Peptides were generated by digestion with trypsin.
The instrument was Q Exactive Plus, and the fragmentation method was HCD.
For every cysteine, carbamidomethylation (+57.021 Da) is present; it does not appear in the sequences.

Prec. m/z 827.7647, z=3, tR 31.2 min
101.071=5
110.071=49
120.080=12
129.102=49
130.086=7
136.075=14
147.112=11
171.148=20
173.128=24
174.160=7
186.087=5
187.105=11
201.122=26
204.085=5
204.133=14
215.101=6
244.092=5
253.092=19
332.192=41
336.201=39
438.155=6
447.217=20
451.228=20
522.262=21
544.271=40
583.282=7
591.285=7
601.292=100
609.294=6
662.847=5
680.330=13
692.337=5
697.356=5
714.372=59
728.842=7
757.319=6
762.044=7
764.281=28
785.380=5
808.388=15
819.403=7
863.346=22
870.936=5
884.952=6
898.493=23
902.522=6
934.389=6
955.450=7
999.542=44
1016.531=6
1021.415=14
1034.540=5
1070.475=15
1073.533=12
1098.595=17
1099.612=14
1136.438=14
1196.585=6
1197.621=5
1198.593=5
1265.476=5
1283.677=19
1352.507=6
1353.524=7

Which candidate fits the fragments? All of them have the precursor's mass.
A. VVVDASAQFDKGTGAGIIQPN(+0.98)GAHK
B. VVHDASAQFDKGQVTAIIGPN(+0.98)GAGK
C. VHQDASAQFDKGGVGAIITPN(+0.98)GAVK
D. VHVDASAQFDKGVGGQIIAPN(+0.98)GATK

B, i.e. VVHDASAQFDKGQVTAIIGPN(+0.98)GAGK.

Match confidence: firm
Marked peaks:
y(7)+: 601.292
y(8)+: 714.372
y(1)-H2O+: 129.102
Imm-H: 110.071
y(11)+: 999.542
y(4)+: 332.192
y(6)+: 544.271
b(3)+: 336.201
int VT: 201.122
int VT-CO: 173.128
y(10)+: 898.493
b(5)+: 522.262
y(5)+: 447.217
a(2)+: 171.148
b(4)+: 451.228
int HD: 253.092
y(14)+: 1283.677
y(12)+: 1098.595
b(10)+: 1070.475
b(8)+: 808.388
y(2)+: 204.133
b(7)+: 680.330
y(22)++: 1073.533
Imm-F: 120.080
y(2)-NH3+: 187.105
y(1)+: 147.112
b(9)+: 955.450
b(6)-H2O+: 591.285
b(16)-NH3++: 819.403
y(1)-NH3+: 130.086
b(6)+: 609.294
y(8)-NH3+: 697.356
b(13)++: 692.337
int N(+0.98)GA: 244.092
int GQ: 186.087
b(11)+: 1198.593
Imm-Q: 101.071